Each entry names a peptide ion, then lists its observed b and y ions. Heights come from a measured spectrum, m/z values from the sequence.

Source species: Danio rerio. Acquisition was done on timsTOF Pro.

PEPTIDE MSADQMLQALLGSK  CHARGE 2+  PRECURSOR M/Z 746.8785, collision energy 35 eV
* 291.166  42.4 = y3
* 404.250  66.1 = y4
* 517.334  50.0 = y5
* 533.202  15.3 = b5
* 588.372  7.6 = y6
* 664.243  40.7 = b6
* 716.430  73.7 = y7
* 829.514  100.0 = y8
* 960.555  16.1 = y9

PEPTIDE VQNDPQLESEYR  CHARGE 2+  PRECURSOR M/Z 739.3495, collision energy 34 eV
* 228.134  31.2 = b2
* 338.182  38.3 = y2
* 342.177  26.6 = b3
* 457.204  100.0 = b4
* 467.225  44.2 = y3
* 554.257  26.0 = y4
* 682.315  55.9 = b6
* 683.299  39.0 = y5
* 795.400  20.8 = b7
* 796.384  70.8 = y6
* 924.442  7.1 = y7
* 1021.495  39.0 = y8
* 1136.522  13.0 = y9
* 1250.565  15.6 = y10

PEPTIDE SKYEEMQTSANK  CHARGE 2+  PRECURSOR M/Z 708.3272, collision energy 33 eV
* 216.134  33.9 = b2
* 261.156  31.4 = y2
* 332.193  55.7 = y3
* 379.198  21.0 = b3
* 419.225  100.0 = y4
* 508.240  41.9 = b4
* 520.273  20.2 = y5
* 637.283  30.6 = b5
* 648.331  8.9 = y6
* 768.323  8.1 = b6
* 779.372  33.1 = y7
* 896.382  21.0 = b7
* 908.414  41.9 = y8
* 1037.457  43.6 = y9
* 1155.499  14.5 = b10
* 1200.520  7.3 = y10

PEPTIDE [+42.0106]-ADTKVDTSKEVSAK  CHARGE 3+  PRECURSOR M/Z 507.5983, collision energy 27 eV
* 218.150  16.2 = y2
* 229.082  18.3 = b2
* 305.182  34.5 = y3
* 330.130  42.8 = b3
* 331.198  21.0 = y6++
* 374.714  17.5 = y7++
* 387.187  19.7 = b7++
* 404.250  35.8 = y4
* 425.237  59.4 = y8++
* 458.225  33.6 = b4
* 482.751  9.2 = y9++
* 532.285  100.0 = y10++
* 533.293  40.2 = y5
* 557.293  5.7 = b5
* 559.272  57.7 = b10++
* 596.333  21.4 = y11++
* 608.806  9.6 = b11++
* 646.856  87.4 = y12++
* 652.322  49.3 = b12++
* 661.388  24.0 = y6
* 672.320  15.3 = b6
* 687.841  24.9 = b13++
* 704.370  48.9 = y13++
* 748.420  37.1 = y7
* 773.368  13.1 = b7
* 849.468  22.3 = y8
* 860.400  10.9 = b8
* 964.495  34.1 = y9
* 1063.563  28.8 = y10